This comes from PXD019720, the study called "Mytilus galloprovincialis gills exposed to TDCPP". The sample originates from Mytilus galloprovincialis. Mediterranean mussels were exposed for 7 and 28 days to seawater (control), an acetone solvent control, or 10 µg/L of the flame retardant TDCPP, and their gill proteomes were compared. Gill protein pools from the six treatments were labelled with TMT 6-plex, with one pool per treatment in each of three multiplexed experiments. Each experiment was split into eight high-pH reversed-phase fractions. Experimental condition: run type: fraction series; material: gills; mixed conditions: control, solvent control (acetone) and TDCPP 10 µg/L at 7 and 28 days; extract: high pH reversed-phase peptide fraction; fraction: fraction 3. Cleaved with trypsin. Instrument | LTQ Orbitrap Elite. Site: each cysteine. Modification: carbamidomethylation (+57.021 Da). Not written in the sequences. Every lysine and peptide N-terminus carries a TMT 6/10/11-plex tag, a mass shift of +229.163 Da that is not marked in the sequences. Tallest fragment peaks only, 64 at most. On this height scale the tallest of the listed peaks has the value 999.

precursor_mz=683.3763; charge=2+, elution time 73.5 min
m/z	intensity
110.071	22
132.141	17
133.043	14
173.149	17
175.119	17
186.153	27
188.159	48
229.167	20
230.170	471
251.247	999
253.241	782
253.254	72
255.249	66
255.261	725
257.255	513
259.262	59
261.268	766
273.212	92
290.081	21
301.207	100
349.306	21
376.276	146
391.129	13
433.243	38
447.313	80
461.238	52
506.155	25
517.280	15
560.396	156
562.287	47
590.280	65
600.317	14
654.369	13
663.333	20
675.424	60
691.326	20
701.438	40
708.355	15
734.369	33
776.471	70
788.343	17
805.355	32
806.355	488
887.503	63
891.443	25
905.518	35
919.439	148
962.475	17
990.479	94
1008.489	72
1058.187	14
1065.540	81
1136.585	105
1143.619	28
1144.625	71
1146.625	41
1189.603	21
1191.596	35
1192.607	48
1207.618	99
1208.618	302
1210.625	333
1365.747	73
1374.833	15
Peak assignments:
| m/z | ion |
|---|---|
| 376.28 | y1 |
| 447.31 | y2 |
| 560.40 | y3 |
| 675.42 | y4 |
| 776.47 | y5 |
| 905.52 | y6 |
| 1065.54 | y7 |
| 301.21 | b1 |
| 461.24 | b2 |
| 590.28 | b3 |
| 691.33 | b4 |
| 806.36 | b5 |
| 919.44 | b6 |
| 990.48 | b7 |
| 887.50 | y6-H2O |
| 788.34 | b5-H2O |
| 273.21 | a1 |
| 433.24 | a2 |
| 562.29 | a3 |
| 663.33 | a4 |
| 891.44 | a6 |
| 962.48 | a7 |
| 1365.75 | precursor |
| 391.13 | internal CET |
| 506.16 | internal CETD |
| 133.04 | imm. C(cam) |
| 230.17 | whole tag |
Call: ACETDLAK (confidence 99%)
PTMs: only the fixed ones | Chemical formula: C52[13C]8H102N12[15N]2O19S | Mass error: +0.4 ppm | Intensity explained: 31% | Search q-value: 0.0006 | Species: Mytilus galloprovincialis | Measured neutral mass: 1364.738 Da | Residues the ladder does not order: none